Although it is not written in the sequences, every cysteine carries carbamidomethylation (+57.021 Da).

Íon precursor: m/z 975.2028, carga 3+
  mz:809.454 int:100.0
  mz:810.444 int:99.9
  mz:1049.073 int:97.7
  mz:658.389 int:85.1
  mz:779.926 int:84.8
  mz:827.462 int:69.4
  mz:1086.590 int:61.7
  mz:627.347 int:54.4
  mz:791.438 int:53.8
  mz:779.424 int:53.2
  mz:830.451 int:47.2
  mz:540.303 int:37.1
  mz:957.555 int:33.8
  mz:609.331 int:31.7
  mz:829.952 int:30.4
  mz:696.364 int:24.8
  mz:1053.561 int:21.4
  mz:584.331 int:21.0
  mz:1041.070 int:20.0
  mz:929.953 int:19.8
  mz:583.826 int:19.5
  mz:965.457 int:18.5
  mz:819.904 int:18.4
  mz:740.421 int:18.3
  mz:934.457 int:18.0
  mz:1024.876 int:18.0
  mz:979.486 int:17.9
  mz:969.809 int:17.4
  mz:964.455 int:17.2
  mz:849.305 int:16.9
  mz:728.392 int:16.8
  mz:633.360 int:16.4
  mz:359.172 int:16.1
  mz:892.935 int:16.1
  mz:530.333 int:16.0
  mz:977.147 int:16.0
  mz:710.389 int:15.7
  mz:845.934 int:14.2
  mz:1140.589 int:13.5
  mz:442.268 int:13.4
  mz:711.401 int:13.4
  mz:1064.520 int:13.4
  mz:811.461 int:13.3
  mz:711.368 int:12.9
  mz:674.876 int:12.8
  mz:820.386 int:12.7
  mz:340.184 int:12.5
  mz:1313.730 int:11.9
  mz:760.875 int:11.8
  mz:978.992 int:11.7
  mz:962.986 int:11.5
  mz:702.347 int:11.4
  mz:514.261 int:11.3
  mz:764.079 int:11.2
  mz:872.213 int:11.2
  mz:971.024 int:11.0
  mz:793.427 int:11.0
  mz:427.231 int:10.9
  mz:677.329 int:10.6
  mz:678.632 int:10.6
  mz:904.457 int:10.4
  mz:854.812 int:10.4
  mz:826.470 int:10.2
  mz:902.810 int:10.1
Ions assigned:
ion	m/z
b8-H2O	809.454
b8-NH3	810.444
y17^2+	1049.073
y5	658.389
y12^2+ isotope	779.926
b8	827.462
y8	1086.590
b6	627.347
y12^2+	779.424
y13^2+ isotope	830.451
int PEIVT	540.303
y7	957.555
b6-H2O	609.331
y13^2+	829.952
b10	1053.561
b7	728.392
int PFN	359.172
y4	530.333
b7-H2O	710.389
b7-NH3	711.368
int PEI	340.184
y10	1313.730
b5	514.261
int IAQN	427.231
Rank 1: SIAQNLTVPEIVTPFNIEWLQELIR, confident
Modified residues: none
Elemental formula: C135H215N33O39
Mass error: +0.4 ppm
Share of listed intensity explained: 62%
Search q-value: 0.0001

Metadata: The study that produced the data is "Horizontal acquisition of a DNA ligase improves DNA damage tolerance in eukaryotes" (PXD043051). The analysed material came from Adineta vaga. Recorded for this sample: material: whole animal soluble protein extract. The protein sample was treated with trypsin for digestion. The instrument in this experiment was timsTOF Pro.